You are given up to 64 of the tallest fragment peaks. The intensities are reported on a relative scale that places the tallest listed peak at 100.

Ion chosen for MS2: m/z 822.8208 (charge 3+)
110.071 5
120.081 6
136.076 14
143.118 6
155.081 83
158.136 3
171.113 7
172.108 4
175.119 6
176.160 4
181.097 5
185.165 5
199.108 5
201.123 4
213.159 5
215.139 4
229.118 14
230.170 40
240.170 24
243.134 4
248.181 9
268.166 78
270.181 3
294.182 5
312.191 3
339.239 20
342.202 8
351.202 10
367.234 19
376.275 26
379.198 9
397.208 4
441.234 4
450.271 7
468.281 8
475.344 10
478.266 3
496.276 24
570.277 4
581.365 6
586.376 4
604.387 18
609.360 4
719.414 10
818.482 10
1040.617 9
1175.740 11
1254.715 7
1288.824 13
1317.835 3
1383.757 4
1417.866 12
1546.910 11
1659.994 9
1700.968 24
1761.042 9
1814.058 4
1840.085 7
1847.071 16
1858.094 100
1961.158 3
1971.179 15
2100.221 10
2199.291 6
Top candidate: PGIVELPTLEELK[+229.1629]VDEVK[+229.1629] (prob. 0.99)
Molecular formula: C107[13C]8H194N22[15N]2O34
Calculated mass: 2465.4398 Da
Share of listed intensity explained: 83%
Protein match: NADH dehydrogenase [ubiquinone] 1 alpha subcomplex subunit 8 (NDUFA8, P51970)
Residues: 2-19
Stretches of unproven order: P1-G2
Peak identities:
  143.118 internal GI-CO
  155.081 b_2
  171.113 internal GI
  181.097 internal PT-H2O
  185.165 internal IV-CO
  199.108 internal PT
  201.123 internal VE-CO
  213.159 internal IV
  215.139 internal TL
  229.118 internal VE
  230.170 cleaved tag
  240.170 a_3
  243.134 internal EL
  268.166 b_3
  270.181 internal GIV
  294.182 y_3-NH3^2
  312.191 internal LPT
  339.239 a_4
  342.202 internal IVE
  351.202 y_4-H2O^2
  367.234 b_4
  376.275 y_1
  441.234 internal ELPT
  468.281 a_5
  475.344 y_2
  478.266 b_5-H2O
  496.276 b_5
  570.277 internal PTLEE
  581.365 a_6
  586.376 y_3-H2O
  604.387 y_3
  609.360 b_6
  719.414 y_4
  818.482 y_5
  1175.740 y_6
  1288.824 y_7
  1417.866 y_8
  1546.910 y_9
  1659.994 y_10
  1761.042 y_11
  1840.085 y_12-H2O
  1858.094 y_12
  1971.179 y_13
  2100.221 y_14
  2199.291 y_15

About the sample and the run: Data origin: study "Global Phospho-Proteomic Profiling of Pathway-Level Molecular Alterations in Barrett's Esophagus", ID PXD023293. Material from Homo sapiens was analysed. Experimental condition: material: esophageal biopsy; multiplexed: Barrett's esophagus, paired adjacent normal and non-Barrett's control biopsies. The protease here was trypsin. The mass spectrometer used for acquisition was Q Exactive HF-X. Fragments with a clear isotope pattern were recalculated as singly charged ions.